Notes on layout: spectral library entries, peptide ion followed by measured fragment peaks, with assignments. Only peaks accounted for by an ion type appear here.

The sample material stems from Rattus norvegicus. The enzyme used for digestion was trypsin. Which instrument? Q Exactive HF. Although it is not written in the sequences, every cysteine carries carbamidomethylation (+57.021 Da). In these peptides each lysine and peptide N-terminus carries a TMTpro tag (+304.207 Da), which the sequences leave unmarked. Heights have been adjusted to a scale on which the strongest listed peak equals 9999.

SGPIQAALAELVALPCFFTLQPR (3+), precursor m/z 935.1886
120.081, 1017 (immonium F)
175.119, 149 (y1)
185.128, 224 (internal AL)
201.087, 314 (internal AE)
258.091, 326 (internal PC)
272.172, 633 (y2)
305.215, 145 (cleaved tag)
314.171, 511 (internal LAE)
400.231, 197 (y3)
405.158, 213 (internal PCF)
449.268, 291 (b2)
546.321, 287 (b3)
552.227, 158 (internal PCFF)
614.363, 176 (y5)
659.405, 1415 (b4)
761.430, 304 (y6)
787.464, 2597 (b5)
841.473, 353 (b6-NH3)
858.500, 6640 (b6)
908.500, 468 (y7)
929.538, 9999 (b7)
1042.622, 5493 (b8)
1068.529, 354 (y8)
1113.659, 3784 (b9)
1148.559, 223 (y9-NH3)
1165.582, 8651 (y9)
1242.702, 1830 (b10)
1278.667, 1938 (y10)
1349.705, 2412 (y11)
1355.785, 523 (b11)
1448.772, 1188 (y12)
1561.855, 390 (y13)
1761.939, 167 (y15)
ID confidence: high, 99%

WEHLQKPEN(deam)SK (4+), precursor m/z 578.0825
110.071, 6161 (immonium H)
305.215, 2968 (cleaved tag)
451.320, 1426 (y1)
491.295, 1018 (b1)
538.352, 3794 (y2)
561.369, 663 (internal QK)
592.341, 603 (a2)
620.337, 5903 (b2)
653.379, 2773 (y3)
674.452, 467 (internal LQK)
729.401, 2727 (a3)
757.395, 9999 (b3)
774.431, 375 (internal KPEN(deam))
782.422, 1009 (y4)
842.484, 601 (a4)
861.464, 529 (y5-H2O)
870.479, 2369 (b4)
879.474, 5537 (y5)
970.543, 547 (a5)
998.538, 1908 (b5)
1311.778, 1819 (y6)
1402.845, 496 (a6)
1430.841, 3396 (b6)
1439.838, 1077 (y7)
1552.920, 701 (y8)
1771.961, 732 (b9)
ID confidence: high, 99%

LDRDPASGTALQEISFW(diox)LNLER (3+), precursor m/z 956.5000
120.081, 264 (immonium F)
175.119, 1159 (y1)
258.108, 217 (internal QE)
531.289, 338 (y4)
533.326, 346 (b2)
644.373, 341 (y5)
787.427, 542 (b4-NH3)
804.454, 1848 (b4)
845.415, 1734 (y6-NH3)
862.441, 621 (y6)
972.544, 264 (b6)
1009.511, 1027 (y7)
1059.578, 251 (b7)
1096.543, 3794 (y8)
1116.598, 346 (b8)
1189.652, 396 (a9)
1209.627, 2124 (y9)
1217.646, 1279 (b9)
1260.687, 991 (a10)
1270.671, 354 (b10-H2O)
1288.683, 2971 (b10)
1320.658, 281 (y10-H2O)
1338.671, 2203 (y10)
1373.776, 706 (a11)
1401.766, 2472 (b11)
1448.715, 249 (y11-H2O)
1449.703, 429 (y11-NH3)
1466.728, 1357 (y11)
1501.830, 507 (a12)
1529.826, 2712 (b12)
1579.813, 501 (y12)
1630.872, 665 (a13)
1641.839, 226 (b13-NH3)
1650.849, 227 (y13)
1658.867, 3991 (b13)
1771.952, 1045 (b14)
1840.971, 455 (b15-H2O)
1858.983, 593 (b15)
2064.039, 674 (y18)
2224.123, 370 (b17)
2317.143, 232 (y20-H2O)
2335.174, 1407 (y20)
2867.486, 9999 (p)
ID confidence: fairly high, 90%

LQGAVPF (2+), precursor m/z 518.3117
120.081, 289 (immonium F)
166.086, 209 (y1)
263.139, 9999 (y2)
305.215, 485 (cleaved tag)
390.304, 607 (a1)
418.298, 1946 (b1)
546.357, 1529 (b2)
575.383, 105 (a3)
603.378, 4514 (b3)
646.421, 3027 (a4)
657.389, 140 (b4-NH3)
674.416, 8383 (b4)
745.489, 1283 (a5)
773.484, 2110 (b5)
ID confidence: high, 99%